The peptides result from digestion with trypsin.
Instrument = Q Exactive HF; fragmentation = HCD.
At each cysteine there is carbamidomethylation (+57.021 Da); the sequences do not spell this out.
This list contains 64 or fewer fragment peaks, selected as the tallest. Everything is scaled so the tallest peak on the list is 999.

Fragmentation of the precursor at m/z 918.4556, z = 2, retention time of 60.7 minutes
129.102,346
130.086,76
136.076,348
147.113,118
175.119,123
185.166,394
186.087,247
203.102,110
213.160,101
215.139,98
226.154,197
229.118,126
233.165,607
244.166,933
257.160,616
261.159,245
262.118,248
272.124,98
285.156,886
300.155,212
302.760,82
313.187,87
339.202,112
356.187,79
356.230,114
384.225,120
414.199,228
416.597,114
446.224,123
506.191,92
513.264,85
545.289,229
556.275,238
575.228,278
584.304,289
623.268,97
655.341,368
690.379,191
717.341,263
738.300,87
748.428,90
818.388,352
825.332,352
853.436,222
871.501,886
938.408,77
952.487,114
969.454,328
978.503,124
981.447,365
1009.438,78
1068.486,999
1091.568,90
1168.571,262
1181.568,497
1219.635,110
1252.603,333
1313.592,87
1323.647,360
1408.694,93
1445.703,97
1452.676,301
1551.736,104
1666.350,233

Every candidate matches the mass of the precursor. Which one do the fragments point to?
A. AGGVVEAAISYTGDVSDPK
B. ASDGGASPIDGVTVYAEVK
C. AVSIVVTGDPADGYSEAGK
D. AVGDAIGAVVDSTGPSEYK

A, namely AGGVVEAAISYTGDVSDPK.

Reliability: confident, 99%
Explained peaks:
| m/z | ion |
|---|---|
| 147.113 | y_1 |
| 244.166 | y_2 |
| 446.224 | y_4 |
| 545.289 | y_5 |
| 717.341 | y_7 |
| 818.388 | y_8 |
| 981.447 | y_9 |
| 1068.486 | y_10 |
| 1181.568 | y_11 |
| 1252.603 | y_12 |
| 1323.647 | y_13 |
| 1452.676 | y_14 |
| 186.087 | b_3 |
| 285.156 | b_4 |
| 384.225 | b_5 |
| 513.264 | b_6 |
| 584.304 | b_7 |
| 655.341 | b_8 |
| 129.102 | y_1-H2O |
| 130.086 | y_1-NH3 |
| 226.154 | y_2-H2O |
| 257.160 | a_4 |
| 356.230 | a_5 |
| 229.118 | int(VE) |
| 272.124 | int(EAA) |
| 300.155 | int(VEA) |
| 313.187 | int(GGVV) |
| 136.076 | imm Y |